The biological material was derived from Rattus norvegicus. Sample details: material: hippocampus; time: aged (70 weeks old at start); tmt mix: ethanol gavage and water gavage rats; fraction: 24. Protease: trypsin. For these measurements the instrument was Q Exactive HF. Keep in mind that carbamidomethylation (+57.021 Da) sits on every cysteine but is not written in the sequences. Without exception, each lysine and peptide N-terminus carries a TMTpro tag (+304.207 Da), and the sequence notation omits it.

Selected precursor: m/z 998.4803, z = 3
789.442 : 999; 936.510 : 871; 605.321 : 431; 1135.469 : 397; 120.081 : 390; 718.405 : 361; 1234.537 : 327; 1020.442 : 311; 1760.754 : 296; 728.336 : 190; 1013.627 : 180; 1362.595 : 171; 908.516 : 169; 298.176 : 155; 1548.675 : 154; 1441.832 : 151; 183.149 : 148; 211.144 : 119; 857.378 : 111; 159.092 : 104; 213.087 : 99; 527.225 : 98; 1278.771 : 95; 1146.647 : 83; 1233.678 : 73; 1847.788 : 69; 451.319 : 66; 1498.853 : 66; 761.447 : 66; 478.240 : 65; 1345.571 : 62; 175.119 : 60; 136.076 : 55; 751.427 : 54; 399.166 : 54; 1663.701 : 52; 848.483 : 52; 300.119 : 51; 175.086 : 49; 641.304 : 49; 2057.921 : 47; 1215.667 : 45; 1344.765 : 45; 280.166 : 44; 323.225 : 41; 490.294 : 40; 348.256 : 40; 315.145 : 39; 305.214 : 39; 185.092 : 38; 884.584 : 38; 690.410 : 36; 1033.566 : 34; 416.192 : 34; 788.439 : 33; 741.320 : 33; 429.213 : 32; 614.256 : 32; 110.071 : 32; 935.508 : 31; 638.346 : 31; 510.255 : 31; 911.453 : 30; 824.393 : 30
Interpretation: GQDLAFPLSPDWQVDYESYTW(ox)R
Estimated probability: 0.75
Precursor neutral mass: 2992.419 Da
What each peak is:
immonium F	120.08
immonium Y	136.08
immonium W	159.09
y1	175.12
internal PL-CO	183.15
internal SP	185.09
internal PL	211.14
internal PD	213.09
internal PLS-H2O	280.17
internal PLS	298.18
internal SPD	300.12
whole tag	305.21
internal WQ	315.15
internal PDW	399.17
y3	478.24
b2	490.29
internal PLSPD	510.26
internal PDWQ	527.23
b3	605.32
y4	641.30
a4	690.41
b4	718.41
y5	728.34
internal PDWQVD	741.32
a5	761.45
b5	789.44
y6	857.38
a6	908.52
b6	936.51
y7	1020.44
b7	1033.57
y8	1135.47
b8	1146.65
b9-H2O	1215.67
b9	1233.68
y9	1234.54
y10-NH3	1345.57
y10	1362.60
y11	1548.68
y12	1663.70
y13	1760.75
y14	1847.79
y16	2057.92